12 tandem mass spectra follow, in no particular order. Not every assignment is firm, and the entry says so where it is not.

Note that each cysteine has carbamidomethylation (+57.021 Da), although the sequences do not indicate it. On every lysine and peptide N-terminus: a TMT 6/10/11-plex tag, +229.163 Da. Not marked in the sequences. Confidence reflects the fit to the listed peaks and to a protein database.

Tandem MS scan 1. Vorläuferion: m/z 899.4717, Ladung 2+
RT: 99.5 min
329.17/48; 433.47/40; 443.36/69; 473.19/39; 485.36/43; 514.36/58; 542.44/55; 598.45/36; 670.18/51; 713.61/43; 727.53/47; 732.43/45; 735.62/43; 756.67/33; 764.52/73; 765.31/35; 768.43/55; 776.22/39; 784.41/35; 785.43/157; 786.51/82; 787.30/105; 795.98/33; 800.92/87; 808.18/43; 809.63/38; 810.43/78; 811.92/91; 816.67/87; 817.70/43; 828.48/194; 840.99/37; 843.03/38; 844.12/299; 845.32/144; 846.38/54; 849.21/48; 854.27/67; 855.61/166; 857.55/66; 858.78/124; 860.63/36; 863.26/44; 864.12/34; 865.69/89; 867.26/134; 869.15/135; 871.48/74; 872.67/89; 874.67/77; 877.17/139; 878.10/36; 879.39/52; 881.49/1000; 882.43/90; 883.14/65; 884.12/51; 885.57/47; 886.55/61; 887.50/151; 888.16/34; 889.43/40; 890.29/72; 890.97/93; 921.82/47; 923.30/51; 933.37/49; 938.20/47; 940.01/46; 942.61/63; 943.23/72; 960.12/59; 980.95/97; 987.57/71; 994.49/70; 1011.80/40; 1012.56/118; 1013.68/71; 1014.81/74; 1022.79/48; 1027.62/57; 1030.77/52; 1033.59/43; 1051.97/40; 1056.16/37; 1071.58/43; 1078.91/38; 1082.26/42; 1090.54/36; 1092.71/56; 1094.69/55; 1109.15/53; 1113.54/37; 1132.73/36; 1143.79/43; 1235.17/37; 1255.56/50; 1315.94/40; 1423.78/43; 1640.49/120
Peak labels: 329.17 = b1 | 433.47 = y2 | 443.36 = b2 | 514.36 = a3 | 542.44 = b3 | 764.52 = y5 | 768.43 = b6-17 | 785.43 = b6 | 786.51 = b6 M+1 | 886.55 = b7 | 994.49 = y7-18 | 1012.56 = y7 | 1013.68 = y7 M+1 | 1033.59 = b8 | 1090.54 = b9 | 1255.56 = y10
Sequence: VNVAGDTFGNCGK picked at isotope +1, 75%; something else, 25%

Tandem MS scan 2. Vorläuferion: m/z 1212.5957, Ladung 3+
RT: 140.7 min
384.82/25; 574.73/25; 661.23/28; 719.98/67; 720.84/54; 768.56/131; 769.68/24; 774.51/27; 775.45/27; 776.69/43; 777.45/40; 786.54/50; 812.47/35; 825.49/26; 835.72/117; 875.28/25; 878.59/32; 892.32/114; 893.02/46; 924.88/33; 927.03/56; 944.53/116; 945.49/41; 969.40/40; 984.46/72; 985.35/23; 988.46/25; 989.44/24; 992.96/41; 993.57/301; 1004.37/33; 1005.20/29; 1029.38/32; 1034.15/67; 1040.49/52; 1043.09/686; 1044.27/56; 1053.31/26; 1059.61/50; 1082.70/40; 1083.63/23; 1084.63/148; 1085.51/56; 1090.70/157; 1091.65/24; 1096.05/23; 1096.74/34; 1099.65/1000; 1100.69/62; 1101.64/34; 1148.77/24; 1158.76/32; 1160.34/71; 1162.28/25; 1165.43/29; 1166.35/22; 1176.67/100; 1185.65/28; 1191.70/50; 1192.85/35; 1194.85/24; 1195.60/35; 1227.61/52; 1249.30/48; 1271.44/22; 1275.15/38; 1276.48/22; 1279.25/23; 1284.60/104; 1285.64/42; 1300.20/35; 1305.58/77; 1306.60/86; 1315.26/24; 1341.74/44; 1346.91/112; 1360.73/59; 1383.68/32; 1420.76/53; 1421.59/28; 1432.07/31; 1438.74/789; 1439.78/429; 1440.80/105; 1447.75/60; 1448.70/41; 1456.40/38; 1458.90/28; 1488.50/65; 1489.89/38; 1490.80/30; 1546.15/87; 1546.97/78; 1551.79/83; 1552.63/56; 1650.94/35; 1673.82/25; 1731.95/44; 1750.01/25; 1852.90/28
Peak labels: 774.51 = y6 | 835.72 = b13^2 | 892.32 = b14^2 | 944.53 = y8 | 945.49 = y8 M+1 | 993.57 = b16^2 | 1043.09 = b17^2 | 1059.61 = y9 | 1084.63 = b7 | 1085.51 = b7 M+1 | 1090.70 = b18-18^2 | 1099.65 = b18^2 | 1176.67 = b20^2 | 1227.61 = y11 | 1284.60 = y12 | 1285.64 = y12 M+1 | 1341.74 = y13 | 1346.91 = b24^2 | 1420.76 = y14-18 | 1421.59 = y14-18 M+1 | 1438.74 = y14 | 1439.78 = y14 M+1 | 1551.79 = y15 | 1552.63 = y15 M+1 | 1650.94 = y16 | 1673.82 = b30^2
Sequence: DNPHFEN(deam)GETSIVISDVLPGGPADGLLQENDR, 90%
Elemental formula: C153[13C]4H244N41[15N]O57
Backbone bonds with an ion: 13 of 31
Protein's organism: Homo sapiens

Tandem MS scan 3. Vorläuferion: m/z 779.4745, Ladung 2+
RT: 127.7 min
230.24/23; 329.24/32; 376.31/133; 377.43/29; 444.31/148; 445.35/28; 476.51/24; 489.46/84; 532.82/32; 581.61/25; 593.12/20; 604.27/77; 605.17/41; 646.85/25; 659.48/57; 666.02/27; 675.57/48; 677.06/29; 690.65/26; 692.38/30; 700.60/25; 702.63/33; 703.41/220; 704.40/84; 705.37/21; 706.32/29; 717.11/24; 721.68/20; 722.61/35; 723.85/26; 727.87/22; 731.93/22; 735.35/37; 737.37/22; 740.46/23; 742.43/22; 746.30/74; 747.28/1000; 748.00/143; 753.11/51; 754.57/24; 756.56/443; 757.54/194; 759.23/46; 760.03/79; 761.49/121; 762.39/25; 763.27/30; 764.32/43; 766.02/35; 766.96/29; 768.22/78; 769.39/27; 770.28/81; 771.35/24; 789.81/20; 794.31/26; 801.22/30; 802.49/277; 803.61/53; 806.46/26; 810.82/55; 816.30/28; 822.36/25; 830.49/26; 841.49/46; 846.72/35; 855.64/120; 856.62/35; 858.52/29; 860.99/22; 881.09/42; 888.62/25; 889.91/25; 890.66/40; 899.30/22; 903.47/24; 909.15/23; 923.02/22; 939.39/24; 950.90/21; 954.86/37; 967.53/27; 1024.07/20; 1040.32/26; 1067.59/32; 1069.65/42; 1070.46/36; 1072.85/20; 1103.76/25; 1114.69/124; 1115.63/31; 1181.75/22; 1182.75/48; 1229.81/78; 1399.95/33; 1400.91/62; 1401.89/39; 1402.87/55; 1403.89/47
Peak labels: 329.24 = b1 | 376.31 = y1 | 377.43 = y1 M+1 | 444.31 = b2 | 445.35 = b2 M+1 | 489.46 = y2 | 604.27 = b3 | 605.17 = b3 M+1 | 659.48 = y4 | 703.41 = b4 | 704.40 = b4 M+1 | 756.56 = y5 | 757.54 = y5 M+1 | 770.28 = p-18^2 | 802.49 = b5 | 803.61 = b5 M+1 | 855.64 = y6 | 856.62 = y6 M+1 | 1069.65 = b8 | 1070.46 = b8 M+1 | 1114.69 = y8 | 1115.63 = y8 M+1 | 1182.75 = b9 | 1229.81 = y9
Sequence: VN(deam)CVVPGIIK, 99%
Elemental formula: C65[13C]8H126N14[15N]2O18S
Backbone bonds with an ion: 8 of 9
Protein's organism: Homo sapiens

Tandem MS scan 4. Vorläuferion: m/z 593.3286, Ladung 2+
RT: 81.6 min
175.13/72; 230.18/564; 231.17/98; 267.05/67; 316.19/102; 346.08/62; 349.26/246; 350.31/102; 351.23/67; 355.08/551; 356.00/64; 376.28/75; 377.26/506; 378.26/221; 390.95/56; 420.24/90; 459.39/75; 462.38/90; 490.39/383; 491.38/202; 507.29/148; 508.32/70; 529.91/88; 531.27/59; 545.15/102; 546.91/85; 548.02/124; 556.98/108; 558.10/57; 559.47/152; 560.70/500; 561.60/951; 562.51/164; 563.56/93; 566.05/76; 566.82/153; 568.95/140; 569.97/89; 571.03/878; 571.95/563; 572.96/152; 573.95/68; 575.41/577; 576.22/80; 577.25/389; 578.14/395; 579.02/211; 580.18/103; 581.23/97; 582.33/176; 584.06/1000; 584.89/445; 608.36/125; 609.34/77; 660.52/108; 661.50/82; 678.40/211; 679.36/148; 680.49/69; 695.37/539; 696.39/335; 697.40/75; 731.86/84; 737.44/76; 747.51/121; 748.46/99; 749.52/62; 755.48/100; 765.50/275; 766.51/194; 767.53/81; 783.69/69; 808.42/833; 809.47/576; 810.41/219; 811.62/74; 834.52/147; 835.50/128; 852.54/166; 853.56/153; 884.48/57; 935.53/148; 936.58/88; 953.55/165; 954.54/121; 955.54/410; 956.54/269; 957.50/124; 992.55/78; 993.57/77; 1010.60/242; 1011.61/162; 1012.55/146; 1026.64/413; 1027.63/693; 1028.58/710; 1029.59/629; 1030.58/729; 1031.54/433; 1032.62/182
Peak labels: 175.13 = y1 | 316.19 = y3-17 | 349.26 = a1 | 377.26 = b1 | 420.24 = y4 | 462.38 = a2 | 490.39 = b2 | 507.29 = y5 | 559.47 = b3-18 | 577.25 = b3 | 584.06 = p-18^2 | 608.36 = y6 | 678.40 = b4 | 695.37 = y7 | 737.44 = a5 | 747.51 = b5-18 | 765.50 = b5 | 808.42 = y8 | 834.52 = b6-18 | 852.54 = b6 | 935.53 = b7-18 | 936.58 = b7-18 M+1 | 953.55 = b7 | 954.54 = b7 M+1 | 992.55 = b8-18 | 1010.60 = b8 | 1011.61 = b8 M+1
Sequence: FLSTSSTGR picked at isotope +1, 99%
Elemental formula: C48[13C]4H86N13[15N]O17
Backbone bonds with an ion: 8 of 8
Protein's organism: Homo sapiens

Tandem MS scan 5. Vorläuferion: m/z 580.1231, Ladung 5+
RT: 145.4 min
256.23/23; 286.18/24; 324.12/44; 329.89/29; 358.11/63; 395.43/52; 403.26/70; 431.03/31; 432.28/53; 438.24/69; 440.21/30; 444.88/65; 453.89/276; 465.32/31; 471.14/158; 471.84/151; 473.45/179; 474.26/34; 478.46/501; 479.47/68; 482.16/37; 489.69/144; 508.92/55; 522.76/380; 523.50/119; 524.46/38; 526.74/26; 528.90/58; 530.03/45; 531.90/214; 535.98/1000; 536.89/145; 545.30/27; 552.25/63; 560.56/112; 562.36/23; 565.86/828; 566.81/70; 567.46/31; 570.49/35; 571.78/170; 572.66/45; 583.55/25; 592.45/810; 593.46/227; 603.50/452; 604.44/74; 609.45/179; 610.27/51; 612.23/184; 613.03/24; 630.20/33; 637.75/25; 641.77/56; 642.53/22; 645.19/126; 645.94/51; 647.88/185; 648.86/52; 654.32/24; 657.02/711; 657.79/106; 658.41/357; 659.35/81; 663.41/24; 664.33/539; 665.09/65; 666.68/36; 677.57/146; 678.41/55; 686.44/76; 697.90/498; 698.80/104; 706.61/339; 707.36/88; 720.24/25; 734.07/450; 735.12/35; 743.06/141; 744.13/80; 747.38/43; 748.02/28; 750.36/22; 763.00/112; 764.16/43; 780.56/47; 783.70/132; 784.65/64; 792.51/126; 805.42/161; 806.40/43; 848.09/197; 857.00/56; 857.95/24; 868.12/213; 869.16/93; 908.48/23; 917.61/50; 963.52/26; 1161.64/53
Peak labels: 453.89 = b6^2 | 478.46 = y7^2 | 531.90 = b8^2 | 535.98 = y8^2 | 545.30 = b3 | 570.49 = y3 | 592.45 = y9^2 | 612.23 = y15^3 | 645.19 = y16^3 | 657.02 = y10^2 | 658.41 = b4 | 659.35 = b4 M+1 | 664.33 = y17^3 | 677.57 = b11-18^2 | 697.90 = y18^3 | 706.61 = y11^2 | 734.07 = b12-18^2 | 743.06 = b12^2 | 763.00 = y12^2 | 783.70 = b13-18^2 or y5 | 792.51 = b13^2 | 805.42 = b5 | 806.40 = b5 M+1 | 848.09 = b14-18^2 | 868.12 = y14^2 | 917.61 = y15^2 | 963.52 = b7 | 1161.64 = b9
Sequence: GEELFTGVVPILVELDGDVNGHK picked at isotope +1, 99%
Elemental formula: C125[13C]8H213N29[15N]2O40
Backbone bonds with an ion: 14 of 22
Protein's organism: Aequorea victoria

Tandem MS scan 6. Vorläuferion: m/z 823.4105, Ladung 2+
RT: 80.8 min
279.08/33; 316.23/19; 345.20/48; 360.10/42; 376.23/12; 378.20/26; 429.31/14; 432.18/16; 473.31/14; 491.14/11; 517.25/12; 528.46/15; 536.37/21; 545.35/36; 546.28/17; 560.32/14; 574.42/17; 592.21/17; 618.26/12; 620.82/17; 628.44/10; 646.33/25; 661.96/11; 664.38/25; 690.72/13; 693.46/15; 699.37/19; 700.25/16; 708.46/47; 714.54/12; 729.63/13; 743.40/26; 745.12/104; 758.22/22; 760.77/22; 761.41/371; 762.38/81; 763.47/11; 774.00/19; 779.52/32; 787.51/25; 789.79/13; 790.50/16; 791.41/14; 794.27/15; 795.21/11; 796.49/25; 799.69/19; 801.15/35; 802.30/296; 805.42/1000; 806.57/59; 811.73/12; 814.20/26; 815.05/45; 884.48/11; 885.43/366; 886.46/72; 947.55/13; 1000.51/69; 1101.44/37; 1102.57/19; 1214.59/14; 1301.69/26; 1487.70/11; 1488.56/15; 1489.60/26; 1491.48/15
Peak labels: 345.20 = b1 | 536.37 = y2 | 545.35 = b3 | 546.28 = b3 M+1 | 646.33 = b4 | 743.40 = b5-18 | 761.41 = b5 | 762.38 = b5 M+1 | 885.43 = y5 | 886.46 = y5 M+1 | 1000.51 = y6 | 1101.44 = y7 | 1102.57 = y7 M+1 | 1301.69 = y9
Sequence: DSLTN(deam)GEYCK, 99%
Elemental formula: C64[13C]8H114N14[15N]2O25S
Backbone bonds with an ion: 5 of 9
Protein's organism: Homo sapiens

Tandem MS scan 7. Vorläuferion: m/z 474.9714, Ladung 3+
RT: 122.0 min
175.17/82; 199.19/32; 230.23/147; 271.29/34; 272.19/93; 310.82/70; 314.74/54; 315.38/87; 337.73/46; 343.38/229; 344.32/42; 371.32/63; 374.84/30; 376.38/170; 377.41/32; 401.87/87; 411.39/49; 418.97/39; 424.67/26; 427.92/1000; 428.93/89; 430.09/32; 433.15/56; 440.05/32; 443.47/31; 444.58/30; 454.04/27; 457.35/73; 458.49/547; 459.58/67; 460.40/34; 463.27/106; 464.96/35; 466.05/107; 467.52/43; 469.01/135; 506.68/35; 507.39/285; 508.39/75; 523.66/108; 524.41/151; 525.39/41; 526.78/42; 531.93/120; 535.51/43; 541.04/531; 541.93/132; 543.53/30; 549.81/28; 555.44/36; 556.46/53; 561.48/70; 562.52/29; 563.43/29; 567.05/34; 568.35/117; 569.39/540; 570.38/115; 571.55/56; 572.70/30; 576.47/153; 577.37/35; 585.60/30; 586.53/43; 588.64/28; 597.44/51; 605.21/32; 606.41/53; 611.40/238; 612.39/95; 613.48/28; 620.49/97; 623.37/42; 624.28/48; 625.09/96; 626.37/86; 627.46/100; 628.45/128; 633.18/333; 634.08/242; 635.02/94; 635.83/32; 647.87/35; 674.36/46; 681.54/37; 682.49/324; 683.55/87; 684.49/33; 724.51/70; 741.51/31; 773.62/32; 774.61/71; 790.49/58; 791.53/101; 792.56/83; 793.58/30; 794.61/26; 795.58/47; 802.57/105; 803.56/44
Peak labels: 175.17 = y1 | 272.19 = y2 | 343.38 = b1 | 427.92 = y7^2 | 524.41 = y4-17 | 525.39 = y4-17 M+1 | 541.04 = y9^2 | 569.39 = b3 | 570.38 = b3 M+1 | 576.47 = b8^2 | 625.09 = b9^2 | 628.45 = y5 | 682.49 = b4 | 683.55 = b4 M+1 | 741.51 = y6 | 795.58 = b5
Sequence: IPELLSLRPR, 99%
Elemental formula: C62[13C]4H116N17[15N]O16
Backbone bonds with an ion: 6 of 9
Protein's organism: Homo sapiens

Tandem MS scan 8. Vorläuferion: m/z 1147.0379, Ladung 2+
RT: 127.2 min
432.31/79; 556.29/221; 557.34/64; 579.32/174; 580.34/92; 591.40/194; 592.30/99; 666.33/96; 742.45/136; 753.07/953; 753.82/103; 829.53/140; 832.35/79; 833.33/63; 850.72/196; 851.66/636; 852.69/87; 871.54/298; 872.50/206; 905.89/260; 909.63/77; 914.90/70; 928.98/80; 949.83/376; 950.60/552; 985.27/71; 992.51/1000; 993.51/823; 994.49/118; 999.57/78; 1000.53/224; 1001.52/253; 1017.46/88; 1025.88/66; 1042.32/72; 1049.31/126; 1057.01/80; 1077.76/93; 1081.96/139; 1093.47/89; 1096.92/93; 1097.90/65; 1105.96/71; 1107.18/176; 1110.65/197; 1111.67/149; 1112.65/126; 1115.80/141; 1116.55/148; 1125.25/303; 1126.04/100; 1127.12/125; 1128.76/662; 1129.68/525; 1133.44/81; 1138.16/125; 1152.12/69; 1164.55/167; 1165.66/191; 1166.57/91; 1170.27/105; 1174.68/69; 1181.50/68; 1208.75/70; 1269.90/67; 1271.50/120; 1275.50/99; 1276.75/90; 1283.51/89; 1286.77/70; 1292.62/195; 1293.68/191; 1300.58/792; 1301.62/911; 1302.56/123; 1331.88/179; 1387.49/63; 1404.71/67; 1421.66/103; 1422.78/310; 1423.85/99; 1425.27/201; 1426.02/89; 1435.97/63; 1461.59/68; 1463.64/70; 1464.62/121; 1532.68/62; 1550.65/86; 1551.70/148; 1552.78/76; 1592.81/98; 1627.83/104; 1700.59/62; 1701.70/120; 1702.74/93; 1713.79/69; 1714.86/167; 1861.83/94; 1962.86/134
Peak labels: 432.31 = b2 | 579.32 = y4 or b3 | 666.33 = y5 | 742.45 = b4 | 829.53 = y6 | 871.54 = b5 | 872.50 = b5 M+1 | 992.51 = y7 | 1000.53 = b6 | 1110.65 = b7-18 | 1111.67 = b7-18 M+1 | 1128.76 = b7 | 1129.68 = b7 M+1 | 1164.55 = y9 | 1283.51 = b9-17 | 1292.62 = y10 | 1293.68 = y10 M+1 | 1300.58 = b9 | 1404.71 = y11-17 | 1421.66 = y11 | 1463.64 = b10 | 1532.68 = y12-18 | 1550.65 = y12
Sequence: TTFYEEQGDYYSQYIR picked at isotope +1, 95%; TTFYEEQ(deam)GDYYSQYIR, 5%
The extra dalton could be deamidation or an isotope peak.
Elemental formula: C102[13C]4H147N22[15N]O34
Backbone bonds with an ion: 8 of 15
Protein's organism: Homo sapiens

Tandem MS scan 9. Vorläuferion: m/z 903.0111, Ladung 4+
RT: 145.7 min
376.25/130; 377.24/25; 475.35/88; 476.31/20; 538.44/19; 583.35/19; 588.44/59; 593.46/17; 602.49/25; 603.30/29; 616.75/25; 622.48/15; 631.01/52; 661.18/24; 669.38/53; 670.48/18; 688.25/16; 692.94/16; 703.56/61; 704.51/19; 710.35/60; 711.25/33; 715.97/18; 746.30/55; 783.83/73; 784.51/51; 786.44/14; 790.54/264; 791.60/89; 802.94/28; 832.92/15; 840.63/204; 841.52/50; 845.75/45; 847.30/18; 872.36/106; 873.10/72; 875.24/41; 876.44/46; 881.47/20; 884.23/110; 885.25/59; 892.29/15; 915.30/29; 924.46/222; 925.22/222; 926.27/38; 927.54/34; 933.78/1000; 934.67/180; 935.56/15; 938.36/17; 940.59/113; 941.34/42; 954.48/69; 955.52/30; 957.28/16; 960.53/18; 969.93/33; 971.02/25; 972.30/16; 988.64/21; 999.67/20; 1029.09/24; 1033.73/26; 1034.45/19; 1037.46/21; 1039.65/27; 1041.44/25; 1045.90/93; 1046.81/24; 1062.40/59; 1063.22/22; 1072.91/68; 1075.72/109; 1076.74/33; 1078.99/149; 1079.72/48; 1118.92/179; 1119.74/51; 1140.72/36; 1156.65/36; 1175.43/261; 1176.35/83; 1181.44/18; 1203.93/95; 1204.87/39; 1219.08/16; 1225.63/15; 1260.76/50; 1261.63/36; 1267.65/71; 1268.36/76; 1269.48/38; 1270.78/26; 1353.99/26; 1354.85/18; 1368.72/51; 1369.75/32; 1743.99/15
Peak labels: 376.25 = y1 | 377.24 = y1 M+1 | 475.35 = y2 | 476.31 = y2 M+1 | 588.44 = y3 | 631.01 = y10^2 | 703.56 = y4 | 704.51 = y4 M+1 | 790.54 = y5 | 791.60 = y5 M+1 | 840.63 = b11^2 | 872.36 = y14^2 | 884.23 = b12^2 | 924.46 = b13-18^2 | 933.78 = b13^2 | 1062.40 = b15^2 | 1075.72 = y8 | 1076.74 = y8 M+1 | 1118.92 = b16^2 | 1175.43 = b17^2 | 1203.93 = b18^2 or y9 | 1260.76 = y10 | 1261.63 = y10 M+1 | 1353.99 = b21^2 | 1743.99 = y14
Sequence: GLYGIKDDVFLSVPCILGQN(deam)GISDLVK, 95%
Elemental formula: C156[13C]12H273N34[15N]3O47S
Backbone bonds with an ion: 13 of 26
Protein's organism: Homo sapiens

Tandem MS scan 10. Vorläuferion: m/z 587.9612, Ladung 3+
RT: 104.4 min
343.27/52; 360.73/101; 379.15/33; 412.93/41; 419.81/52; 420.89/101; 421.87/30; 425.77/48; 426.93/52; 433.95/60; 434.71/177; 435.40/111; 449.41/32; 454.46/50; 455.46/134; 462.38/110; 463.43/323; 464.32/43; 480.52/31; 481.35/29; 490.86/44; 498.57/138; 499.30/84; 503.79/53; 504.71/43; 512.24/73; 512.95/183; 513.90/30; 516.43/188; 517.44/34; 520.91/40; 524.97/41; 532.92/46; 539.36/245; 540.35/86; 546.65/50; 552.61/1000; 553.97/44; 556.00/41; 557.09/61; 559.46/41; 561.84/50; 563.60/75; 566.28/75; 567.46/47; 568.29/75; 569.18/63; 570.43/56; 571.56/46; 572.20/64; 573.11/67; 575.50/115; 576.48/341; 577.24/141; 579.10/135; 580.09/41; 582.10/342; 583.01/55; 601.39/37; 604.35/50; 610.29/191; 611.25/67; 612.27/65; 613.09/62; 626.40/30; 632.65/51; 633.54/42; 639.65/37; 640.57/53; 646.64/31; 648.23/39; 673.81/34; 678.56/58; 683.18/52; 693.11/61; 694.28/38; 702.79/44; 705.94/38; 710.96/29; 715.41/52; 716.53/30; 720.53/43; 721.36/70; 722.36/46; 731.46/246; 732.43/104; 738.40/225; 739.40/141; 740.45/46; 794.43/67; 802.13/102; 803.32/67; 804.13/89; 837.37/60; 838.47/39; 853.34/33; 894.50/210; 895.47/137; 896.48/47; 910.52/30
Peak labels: 343.27 = b1 | 434.71 = b5^2 | 463.43 = b6^2 | 512.95 = b7^2 | 516.43 = y9^2 | 539.36 = y4 | 540.35 = y4 M+1 | 582.10 = p-18^3 | 610.29 = y5 | 611.25 = y5 M+1 | 731.46 = b4 | 732.43 = b4 M+1 | 738.40 = y6 | 894.50 = y8 | 895.47 = y8 M+1
Sequence: LW(ox)ADHGVQACFGR, 65%; something else, 35%

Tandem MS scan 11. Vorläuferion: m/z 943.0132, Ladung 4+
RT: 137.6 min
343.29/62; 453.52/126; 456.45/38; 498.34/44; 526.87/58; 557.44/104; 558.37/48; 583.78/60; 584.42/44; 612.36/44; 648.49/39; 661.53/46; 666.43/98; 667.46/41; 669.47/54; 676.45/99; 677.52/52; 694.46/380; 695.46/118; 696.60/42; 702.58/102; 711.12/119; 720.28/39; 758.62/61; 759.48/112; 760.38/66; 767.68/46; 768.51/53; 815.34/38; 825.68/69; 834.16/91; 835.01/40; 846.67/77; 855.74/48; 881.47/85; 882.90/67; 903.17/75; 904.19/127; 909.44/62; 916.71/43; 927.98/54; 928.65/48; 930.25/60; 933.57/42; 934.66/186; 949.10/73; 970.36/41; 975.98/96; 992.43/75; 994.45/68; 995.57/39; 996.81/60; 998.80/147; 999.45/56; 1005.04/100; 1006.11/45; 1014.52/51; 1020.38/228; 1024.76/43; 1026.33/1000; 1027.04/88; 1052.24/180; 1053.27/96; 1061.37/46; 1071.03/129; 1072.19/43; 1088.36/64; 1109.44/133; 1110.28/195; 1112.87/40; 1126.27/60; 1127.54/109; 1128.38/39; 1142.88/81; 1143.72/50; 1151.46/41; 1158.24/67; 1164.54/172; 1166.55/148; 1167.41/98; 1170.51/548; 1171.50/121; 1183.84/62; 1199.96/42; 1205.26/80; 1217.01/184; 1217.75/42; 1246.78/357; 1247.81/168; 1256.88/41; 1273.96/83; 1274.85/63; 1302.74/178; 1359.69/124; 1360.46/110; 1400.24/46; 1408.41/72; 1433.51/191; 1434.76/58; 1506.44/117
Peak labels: 343.29 = b1 | 453.52 = b6^2 | 456.45 = b2 | 557.44 = b3 | 558.37 = b3 M+1 | 666.43 = a4 | 676.45 = b4-18 | 677.52 = b4-18 M+1 | 694.46 = b4 | 695.46 = b4 M+1 | 834.16 = b13^2 | 949.10 = b15^2 | 1026.33 = y26^3 | 1052.24 = y17^2 | 1071.03 = b17^2 | 1109.44 = y18^2 | 1127.54 = b18^2 | 1142.88 = y29^3 | 1166.55 = b8 | 1167.41 = b8 M+1 | 1217.01 = y20^2 | 1273.96 = y21^2 | 1359.69 = y23^2 | 1506.44 = b23^2
Sequence: IITHPNFNGNTLDN(deam)DIMLIKLSSPATLNSR, 35%; IITHPNFNGNTLDNDIMLIKLSSPATLN(deam)SR, 30%; IITHPNFNGN(deam)TLDNDIMLIKLSSPATLNSR, 10%; something else, 25%
Localization is not certain.

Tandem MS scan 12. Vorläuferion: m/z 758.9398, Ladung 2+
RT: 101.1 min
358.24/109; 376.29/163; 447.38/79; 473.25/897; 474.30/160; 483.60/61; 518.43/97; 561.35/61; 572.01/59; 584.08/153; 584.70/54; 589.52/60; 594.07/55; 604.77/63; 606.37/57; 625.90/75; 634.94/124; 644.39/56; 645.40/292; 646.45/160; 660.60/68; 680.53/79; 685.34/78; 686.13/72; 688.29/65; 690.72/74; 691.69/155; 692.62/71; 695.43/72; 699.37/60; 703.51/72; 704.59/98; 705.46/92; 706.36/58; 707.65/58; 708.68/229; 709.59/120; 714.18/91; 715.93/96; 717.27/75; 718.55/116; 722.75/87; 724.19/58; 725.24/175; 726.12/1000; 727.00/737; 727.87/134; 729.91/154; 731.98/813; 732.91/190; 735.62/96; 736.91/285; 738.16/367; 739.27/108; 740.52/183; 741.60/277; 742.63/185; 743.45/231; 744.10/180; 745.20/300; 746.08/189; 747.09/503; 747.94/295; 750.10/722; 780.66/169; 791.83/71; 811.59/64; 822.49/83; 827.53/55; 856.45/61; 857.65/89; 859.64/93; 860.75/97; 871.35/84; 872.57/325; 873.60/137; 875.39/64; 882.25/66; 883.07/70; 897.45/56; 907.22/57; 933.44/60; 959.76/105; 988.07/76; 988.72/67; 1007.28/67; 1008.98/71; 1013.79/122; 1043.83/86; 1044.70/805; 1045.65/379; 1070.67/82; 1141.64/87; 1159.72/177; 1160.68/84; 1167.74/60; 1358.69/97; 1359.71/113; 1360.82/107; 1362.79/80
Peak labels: 358.24 = b1 | 376.29 = y1 | 447.38 = y2 | 473.25 = b2 | 474.30 = b2 M+1 | 518.43 = y3 | 645.40 = b4 | 646.45 = y4 | 740.52 = b5-18 | 750.10 = p-18^2 | 872.57 = y6 | 873.60 = y6 M+1 | 1044.70 = y8 | 1045.65 = y8 M+1 | 1070.67 = b8 | 1141.64 = b9 | 1159.72 = y9 | 1160.68 = y9 M+1
Sequence: QN(deam)GDLLQAAK, 99%
Elemental formula: C60[13C]8H115N15[15N]2O21
Backbone bonds with an ion: 7 of 9
Protein's organism: Homo sapiens

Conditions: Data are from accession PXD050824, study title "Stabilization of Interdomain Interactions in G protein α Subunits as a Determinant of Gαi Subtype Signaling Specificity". Organism: Homo sapiens. Digestion of the proteins employed trypsin. MS/MS on Orbitrap Fusion, fragmentation by CID. Expect fragment mass errors of up to 0.5 m/z.